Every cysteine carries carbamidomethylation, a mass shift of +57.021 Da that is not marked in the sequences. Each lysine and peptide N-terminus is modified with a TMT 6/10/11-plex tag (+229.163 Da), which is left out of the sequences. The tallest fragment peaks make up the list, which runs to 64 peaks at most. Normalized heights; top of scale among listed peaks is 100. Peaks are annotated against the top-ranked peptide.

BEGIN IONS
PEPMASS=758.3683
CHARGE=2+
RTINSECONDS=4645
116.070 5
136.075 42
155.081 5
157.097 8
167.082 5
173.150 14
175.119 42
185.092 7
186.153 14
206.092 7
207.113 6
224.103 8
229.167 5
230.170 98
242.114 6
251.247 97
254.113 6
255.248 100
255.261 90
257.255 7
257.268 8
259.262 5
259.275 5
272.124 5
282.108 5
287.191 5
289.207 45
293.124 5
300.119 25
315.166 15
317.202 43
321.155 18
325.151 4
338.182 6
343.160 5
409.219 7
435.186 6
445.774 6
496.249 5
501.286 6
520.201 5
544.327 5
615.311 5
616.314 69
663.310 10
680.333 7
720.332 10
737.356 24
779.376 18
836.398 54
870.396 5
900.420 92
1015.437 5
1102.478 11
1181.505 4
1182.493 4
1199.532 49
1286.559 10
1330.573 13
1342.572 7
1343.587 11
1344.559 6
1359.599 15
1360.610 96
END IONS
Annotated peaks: 175.119: y1; 338.182: y2; 409.219: y3; 496.249: y4; 680.333: y6; 737.356: y7; 900.420: y8; 1102.478: y10; 1199.532: y11; 317.202: b1; 501.286: b3; 616.314: b4; 779.376: b5; 836.398: b6; 321.155: y2-NH3; 663.310: y6-NH3; 720.332: y7-NH3; 289.207: a1; 155.081: internal-GP; 157.097: internal-PS-CO; 167.082: internal-PS-H2O; 185.092: internal-PS; 224.103: internal-GPS-H2O; 242.114: internal-GPS; 254.113: internal-PSS-H2O; 272.124: internal-PSS; 282.108: internal-PSD-H2O; 300.119: internal-PSD; 343.160: internal-PSSA; 520.201: internal-PSDYG; 136.075: imm. Y; 230.170: whole tag
Top candidate: SPSDYGPSSAYR
Confidence in the match: 0.99
Chemical formula: C63[13C]4H99N16[15N]O23
Explained intensity: 56%
Backbone bonds with an ion: 10 of 11
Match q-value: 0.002
Protein: Metalloendopeptidase (MGAL_10B008861, A0A8B6E1G7)
Location: 302-313
Peptide ends: one end was not made by the enzyme
Order not shown by the fragments: P7-S8

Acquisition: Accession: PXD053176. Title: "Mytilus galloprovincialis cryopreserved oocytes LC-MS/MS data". Origin (species): Mytilus galloprovincialis. Sample conditions: material: oocytes; multiplexed conditions: seawater control, DMSO 1.5 M, ethylene glycol 1.5 M, each cryoprotectant with flash freezing or monitored slow freezing; fraction: 2. The enzyme used for digestion was trypsin. The experiment used LTQ Orbitrap Elite as its mass spectrometer.